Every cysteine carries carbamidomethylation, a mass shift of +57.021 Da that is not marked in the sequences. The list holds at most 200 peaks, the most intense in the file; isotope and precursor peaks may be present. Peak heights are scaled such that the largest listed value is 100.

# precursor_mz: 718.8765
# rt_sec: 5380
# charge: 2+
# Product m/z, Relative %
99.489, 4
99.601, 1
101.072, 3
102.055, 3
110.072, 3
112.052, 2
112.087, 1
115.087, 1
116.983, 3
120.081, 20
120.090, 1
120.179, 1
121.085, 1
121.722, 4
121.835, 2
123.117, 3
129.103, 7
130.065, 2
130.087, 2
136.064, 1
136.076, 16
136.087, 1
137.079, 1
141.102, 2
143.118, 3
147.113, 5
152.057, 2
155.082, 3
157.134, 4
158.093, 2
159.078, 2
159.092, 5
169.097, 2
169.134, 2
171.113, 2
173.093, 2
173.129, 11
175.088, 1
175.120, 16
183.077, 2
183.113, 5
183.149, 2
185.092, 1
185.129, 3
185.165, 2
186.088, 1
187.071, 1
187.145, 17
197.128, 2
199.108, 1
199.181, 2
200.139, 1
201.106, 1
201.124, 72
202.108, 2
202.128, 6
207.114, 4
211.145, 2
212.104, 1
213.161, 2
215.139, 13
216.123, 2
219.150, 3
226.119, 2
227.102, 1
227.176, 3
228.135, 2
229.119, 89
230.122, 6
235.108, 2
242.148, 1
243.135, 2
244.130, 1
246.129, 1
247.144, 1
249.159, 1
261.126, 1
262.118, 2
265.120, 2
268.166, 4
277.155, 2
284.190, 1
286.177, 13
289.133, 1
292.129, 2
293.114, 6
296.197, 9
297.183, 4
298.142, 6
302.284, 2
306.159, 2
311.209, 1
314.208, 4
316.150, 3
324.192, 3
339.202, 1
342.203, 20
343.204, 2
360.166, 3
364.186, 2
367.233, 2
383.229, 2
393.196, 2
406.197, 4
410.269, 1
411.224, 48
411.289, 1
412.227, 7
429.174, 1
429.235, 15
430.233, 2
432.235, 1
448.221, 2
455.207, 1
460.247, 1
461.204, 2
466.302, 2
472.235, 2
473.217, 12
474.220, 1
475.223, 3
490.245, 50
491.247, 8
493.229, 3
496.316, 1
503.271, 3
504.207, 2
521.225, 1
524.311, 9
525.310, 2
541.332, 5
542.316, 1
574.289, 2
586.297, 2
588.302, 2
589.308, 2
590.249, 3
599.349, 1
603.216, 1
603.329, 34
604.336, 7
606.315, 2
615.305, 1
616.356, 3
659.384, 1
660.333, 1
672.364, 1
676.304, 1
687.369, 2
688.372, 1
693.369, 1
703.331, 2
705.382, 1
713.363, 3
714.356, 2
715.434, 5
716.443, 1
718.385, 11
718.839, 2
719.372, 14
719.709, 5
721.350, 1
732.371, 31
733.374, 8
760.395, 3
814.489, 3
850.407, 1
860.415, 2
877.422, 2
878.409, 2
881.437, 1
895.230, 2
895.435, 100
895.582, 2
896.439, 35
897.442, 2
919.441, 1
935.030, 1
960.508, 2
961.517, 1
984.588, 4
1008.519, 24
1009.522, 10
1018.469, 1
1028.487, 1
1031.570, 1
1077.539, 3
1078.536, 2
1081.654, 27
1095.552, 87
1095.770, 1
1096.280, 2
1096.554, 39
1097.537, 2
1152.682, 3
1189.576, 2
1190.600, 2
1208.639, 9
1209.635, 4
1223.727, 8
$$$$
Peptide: DLISIYELPSMR
P(correct): 0.99
Modified residues: none
Formula: C64H105N15O20S
Monoisotopic mass: 1435.7381 Da
Precursor error: +0.2 ppm
Intensity explained: 67%
Bonds covered: 10 of 11
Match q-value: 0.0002
Source protein: Eukaryotic translation initiation factor 3 subunit B (EIF3b, D7FKV7)
Position in protein: 324-335
Species: Ectocarpus siliculosus
Precursor neutral mass: 1435.738 Da
Peak identities:
- imm(E), 102.06
- imm(R-NH3), 112.09
- imm(Y), 136.08
- imm(Y) iso1, 137.08
- y1-NH3, 158.09
- y1, 175.12
- LP-CO internal, 183.15
- PS internal, 185.09
- LI-CO internal, 199.18
- a2, 201.12
- a2 iso1, 202.13
- LP internal, 211.15
- LI internal, 227.18
- b2, 229.12
- b2 iso1, 230.12
- EL internal, 243.14
- IY-CO internal, 249.16
- YE-CO internal, 265.12
- IY internal, 277.16
- y2-NH3, 289.13
- YE internal, 293.11
- y2, 306.16
- a3, 314.21
- b3-H2O, 324.19
- b3, 342.20
- b3 iso1, 343.20
- SIY internal, 364.19
- y3, 393.20
- IYE internal, 406.20
- b4-H2O, 411.22
- b4-H2O iso1, 412.23
- b4, 429.24
- y7 2+, 448.22
- y4-H2O, 472.24
- y4-NH3, 473.22
- y4-NH3 iso1, 474.22
- y4, 490.25
- y4 iso1, 491.25
- SIYE internal, 493.23
- b5-H2O, 524.31
- b5-H2O iso1, 525.31
- b5, 542.32
- y5-NH3, 586.30
- y5, 603.33
- y5 iso1, 604.34
- b6-H2O, 687.37
- b6-H2O iso1, 688.37
- b6, 705.38
- y6-H2O, 714.36
- y6, 732.37
- y6 iso1, 733.37
- y7-H2O, 877.42
- y7-NH3, 878.41
- y7, 895.44
- y7 iso1, 896.44
- y7 iso2, 897.44
- y8, 1008.52
- y8 iso1, 1009.52
- y9-H2O, 1077.54
- y9-H2O iso1, 1078.54
- y9, 1095.55
- y9 iso1, 1096.55
- y10, 1208.64
- y10 iso1, 1209.64
Likely interfering peptide: TIAAPGLVVLAAWR [z=2] - b2 215.14, b3 286.18, y3 432.24, y4 503.27, y5 616.36, y7 814.49, y10 1081.65, y12 1223.73

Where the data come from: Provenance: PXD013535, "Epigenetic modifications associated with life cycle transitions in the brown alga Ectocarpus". Material from Ectocarpus siliculosus was analysed. The sample: strain: Ec32; material: histones from isolated nuclei; extract: acid-extracted histones, SDS-PAGE gel band, protease digest. Cleaved with trypsin. Acquisition details: instrument Q Exactive HF-X, fragmentation HCD.